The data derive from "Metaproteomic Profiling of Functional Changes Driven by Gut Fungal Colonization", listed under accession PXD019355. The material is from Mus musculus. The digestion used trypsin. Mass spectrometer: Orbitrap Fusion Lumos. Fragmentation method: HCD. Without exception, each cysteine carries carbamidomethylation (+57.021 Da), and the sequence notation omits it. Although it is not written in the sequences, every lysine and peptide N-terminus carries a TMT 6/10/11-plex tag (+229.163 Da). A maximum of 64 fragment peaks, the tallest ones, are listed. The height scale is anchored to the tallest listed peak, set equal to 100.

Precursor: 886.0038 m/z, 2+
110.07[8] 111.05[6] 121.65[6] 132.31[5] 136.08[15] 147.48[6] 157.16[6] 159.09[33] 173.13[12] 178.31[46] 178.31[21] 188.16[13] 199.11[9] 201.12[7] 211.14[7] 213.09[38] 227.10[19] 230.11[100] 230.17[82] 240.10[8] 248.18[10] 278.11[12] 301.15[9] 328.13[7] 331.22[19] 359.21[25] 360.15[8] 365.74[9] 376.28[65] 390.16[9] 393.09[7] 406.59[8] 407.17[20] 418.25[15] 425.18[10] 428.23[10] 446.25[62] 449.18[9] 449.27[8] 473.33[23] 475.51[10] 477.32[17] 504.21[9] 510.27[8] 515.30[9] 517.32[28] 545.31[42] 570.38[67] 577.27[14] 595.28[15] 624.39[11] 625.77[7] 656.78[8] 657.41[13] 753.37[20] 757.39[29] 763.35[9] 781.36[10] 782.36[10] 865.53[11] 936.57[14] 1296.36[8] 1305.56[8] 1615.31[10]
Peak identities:
230.17,intact tag
570.38,y3+
376.28,y1+
446.25,b2+
545.31,b3+
757.39,b5+
517.32,a3+
359.21,b1+
473.33,y2+
331.22,a1+
418.25,a2+
657.41,y4+
428.23,b2-H2O+
360.15,int PDF
What it could be:
1. ESVPDFPLSPPK (prob. 99%)
Modified residues: only the fixed ones
Molecular formula: C77[13C]8H133N15[15N]2O23
Theoretical neutral mass: 1769.9969 Da
Precursor mass error: -2.2 ppm
Intensity explained: 41%
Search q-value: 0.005
Protein: Stathmin (Stmn1, P54227)
Neutral mass: 1769.993 Da